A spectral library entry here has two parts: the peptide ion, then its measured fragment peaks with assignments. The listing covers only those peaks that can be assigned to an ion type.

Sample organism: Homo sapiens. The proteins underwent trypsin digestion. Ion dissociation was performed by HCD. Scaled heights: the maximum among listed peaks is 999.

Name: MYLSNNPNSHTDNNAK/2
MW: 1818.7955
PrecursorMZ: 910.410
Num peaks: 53
104.053 72 imm M
129.102 135 y(1)-H2O
130.087 78 y(1)-NH3
136.076 120 imm Y
147.113 120 y(1)
201.123 61 y(2)-NH3
202.082 90 int. SN
218.150 105 y(2)
229.093 68 int. NN
249.160 60 int. YL-CO
267.116 961 a(2)
277.154 47 int. YL
295.111 852 b(2)
315.166 65 y(3)-NH3
316.125 52 int. SNN
332.193 78 y(3)
408.195 268 b(3)
429.209 97 y(4)-NH3
446.236 223 y(4)
477.216 49 b(4)-H2O
495.227 65 b(4)
549.252 118 y(10)^2+
561.262 136 y(5)
591.258 49 b(5)-H2O
606.274 84 y(11)^2+
652.268 87 int. PNSHTD
662.311 279 y(6)
698.299 97 y(13)-NH3^2+
706.284 101 b(6)-NH3
706.811 146 y(13)^2+
723.316 74 b(6)
754.842 84 y(14)-NH3^2+
763.354 130 y(14)^2+
782.346 51 y(7)-NH3
799.369 217 y(7)
836.372 51 y(15)-NH3^2+
844.880 49 y(15)^2+
869.377 54 y(8)-NH3
886.401 198 y(8)
901.890 155 precursor-NH3^2+
983.415 58 y(9)-NH3
1000.446 102 y(9)
1079.485 133 y(10)-H2O
1080.471 267 y(10)-NH3
1097.495 999 y(10)
1194.516 89 y(11)-NH3
1211.538 212 y(11)
1308.555 88 y(12)-NH3
1325.587 160 y(12)
1395.585 118 y(13)-NH3
1412.610 240 y(13)
1508.666 50 y(14)-NH3
1525.698 72 y(14)
Estimated confidence: 90%

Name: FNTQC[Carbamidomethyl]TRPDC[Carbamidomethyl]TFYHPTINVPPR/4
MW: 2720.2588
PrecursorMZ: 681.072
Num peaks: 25
216.098 153 int. NT
245.094 115 b(2)-NH3
262.119 235 b(2)
272.172 65 y(2)
352.198 65 y(3)-NH3
363.166 77 b(3)
369.225 234 y(3)
447.264 301 y(8)^2+
468.294 58 y(4)
506.787 60 y(9)-H2O^2+
515.795 101 y(9)^2+
582.333 130 y(5)
676.821 72 precursor-NH3^4+
677.067 56 precursor-NH3^4+ isotope
691.009 98 y(17)^3+
695.418 173 y(6)
744.357 246 y(18)^3+
787.044 135 y(19)^3+
787.375 249 y(19)^3+ isotope
796.469 112 y(7)
820.724 311 y(20)^3+
821.055 513 y(20)^3+ isotope
858.730 137 y(21)^3+
859.069 247 y(21)^3+ isotope
893.520 999 y(8)
Estimated confidence: 99%

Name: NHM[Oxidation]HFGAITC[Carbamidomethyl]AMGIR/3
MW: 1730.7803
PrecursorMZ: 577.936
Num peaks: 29
205.097 47 int. FG
235.082 59 b(2)-NH3
252.109 128 b(2)
262.086 52 int. TC[Carbamidomethyl]
276.134 48 int. FGA
342.138 63 b(5)^2+
345.225 138 y(3)
354.171 58 y(6)^2+
362.136 63 b(6)-NH3^2+
370.650 328 b(6)^2+
397.655 65 b(7)-NH3^2+
399.144 58 b(3)
406.169 436 b(7)^2+
462.709 60 b(8)^2+
476.267 289 y(4)
504.229 84 b(9)-H2O^2+
536.203 167 b(4)
547.303 472 y(5)
707.333 637 y(6)
747.328 112 b(7)-CH4SO
783.342 42 a(7)
790.376 43 y(7)-H2O
794.304 68 b(7)-NH3
808.380 999 y(7)
811.331 252 b(7)
921.465 163 y(8)
924.415 46 b(8)
992.493 77 y(9)
1049.520 139 y(10)
Estimated confidence: 99%

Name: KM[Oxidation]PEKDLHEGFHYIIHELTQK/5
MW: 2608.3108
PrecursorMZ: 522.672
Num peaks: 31
110.072 941 imm H
129.103 999 y(1)-H2O
130.087 218 y(1)-NH3
136.076 352 imm Y
147.113 253 y(1)
212.140 311 b(2)-CH4SO
258.146 143 y(2)-NH3
259.112 159 b(2)-NH3
276.138 210 b(2)
376.220 296 y(3)
378.207 232 y(6)^2+
427.904 122 y(10)^3+
434.751 141 y(7)^2+
470.226 126 int. PEKD
489.236 159 b(12)^3+
489.305 289 y(4)
519.266 520 precursor-NH3^5+
519.466 769 precursor-NH3^5+ isotope
519.667 563 precursor-NH3^5+ 2nd isotope
519.866 328 precursor-NH3^5+ 3rd isotope
543.591 131 b(13)^3+
572.824 249 y(9)^2+
618.349 415 y(5)
622.327 157 y(15)^3+
720.366 124 int. PEKDLH
733.352 146 b(12)^2+
733.850 224 b(12)^2+ isotope
745.354 128 b(6)
755.404 299 y(6)
807.913 107 y(13)^2+
868.490 221 y(7)
Estimated confidence: 99%